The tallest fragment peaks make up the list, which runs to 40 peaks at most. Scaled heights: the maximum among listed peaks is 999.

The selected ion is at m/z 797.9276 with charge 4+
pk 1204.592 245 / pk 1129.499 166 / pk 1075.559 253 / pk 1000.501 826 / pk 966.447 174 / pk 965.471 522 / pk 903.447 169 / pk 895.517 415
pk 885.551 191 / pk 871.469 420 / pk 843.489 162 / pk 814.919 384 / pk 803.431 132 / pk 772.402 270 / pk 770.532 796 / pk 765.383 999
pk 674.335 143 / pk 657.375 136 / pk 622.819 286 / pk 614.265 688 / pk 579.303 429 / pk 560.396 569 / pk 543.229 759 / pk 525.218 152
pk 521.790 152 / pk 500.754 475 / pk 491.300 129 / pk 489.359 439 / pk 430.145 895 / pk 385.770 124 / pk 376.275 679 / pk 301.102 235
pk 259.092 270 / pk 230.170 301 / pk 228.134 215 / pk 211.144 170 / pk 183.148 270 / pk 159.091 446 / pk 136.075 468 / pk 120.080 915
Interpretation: [TMT6plex]-RIEDALDDSIGDVWDFNLDPIALK[TMT6plex] (0.90)
Chemical formula: C138[13C]8H228N32[15N]2O45
Monoisotopic mass: 3187.6807 Da
Bonds covered: 10 of 23
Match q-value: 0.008
Protein match: WASH complex subunit 4 (WASHC4, A0ABI7ZMX8)
Protein positions: 147-170
Observed mass: 3187.681 Da
What each peak is: 120.080 = imm. F; 159.091 = imm. W; 183.148 = internal PI-CO; 211.144 = internal PI; 228.134 = internal NL; 230.170 = intact tag; 376.275 = y(1); 385.770 = y(5) 2+; 489.359 = y(2); 521.790 = b(7) 2+; 560.396 = y(3); 579.303 = b(8) 2+; 622.819 = b(9) 2+; 765.383 = b(12) 2+; 770.532 = y(5); 814.919 = b(13) 2+; 965.471 = b(15) 2+

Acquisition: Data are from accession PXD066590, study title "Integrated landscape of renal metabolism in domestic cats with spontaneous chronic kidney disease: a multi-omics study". Biological source: Felis catus. Conditions of this sample: material: kidney cortex. The sample was digested using trypsin. These spectra were measured on Orbitrap Fusion Lumos.